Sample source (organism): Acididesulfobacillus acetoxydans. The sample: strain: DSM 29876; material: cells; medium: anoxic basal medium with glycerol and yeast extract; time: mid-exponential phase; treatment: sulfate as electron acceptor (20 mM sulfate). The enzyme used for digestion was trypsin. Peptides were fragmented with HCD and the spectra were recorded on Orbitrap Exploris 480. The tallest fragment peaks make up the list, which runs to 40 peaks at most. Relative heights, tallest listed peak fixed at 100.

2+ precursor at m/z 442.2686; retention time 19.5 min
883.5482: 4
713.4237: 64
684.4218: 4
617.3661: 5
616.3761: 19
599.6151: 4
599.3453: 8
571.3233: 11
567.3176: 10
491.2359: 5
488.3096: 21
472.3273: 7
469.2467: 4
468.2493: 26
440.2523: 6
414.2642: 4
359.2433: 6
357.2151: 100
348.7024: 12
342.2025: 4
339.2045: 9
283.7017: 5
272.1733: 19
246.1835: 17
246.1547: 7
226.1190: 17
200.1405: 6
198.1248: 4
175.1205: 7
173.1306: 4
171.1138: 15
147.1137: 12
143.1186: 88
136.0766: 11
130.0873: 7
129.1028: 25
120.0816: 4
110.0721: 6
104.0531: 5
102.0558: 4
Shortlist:
1) GIPQIEVK, 98%
Molecular formula: C40H70N10O12; Organism: Acididesulfobacillus acetoxydans; Neutral mass: 882.523 Da
Ion assignments: 102.06 [E immonium], 129.10 [y1-18], 130.09 [y1-17], 143.12 [a2], 147.11 [y1], 171.11 [b2], 198.12 [internal PQ-28], 226.12 [internal PQ], 246.18 [y2], 339.20 [internal IPQ], 342.20 [internal IEV], 348.70 [y6-17(2+)], 357.22 [y6(2+)], 468.25 [internal PQIE], 488.31 [y4], 567.32 [internal PQIEV], 599.35 [y5-17], 616.38 [y5], 713.42 [y6]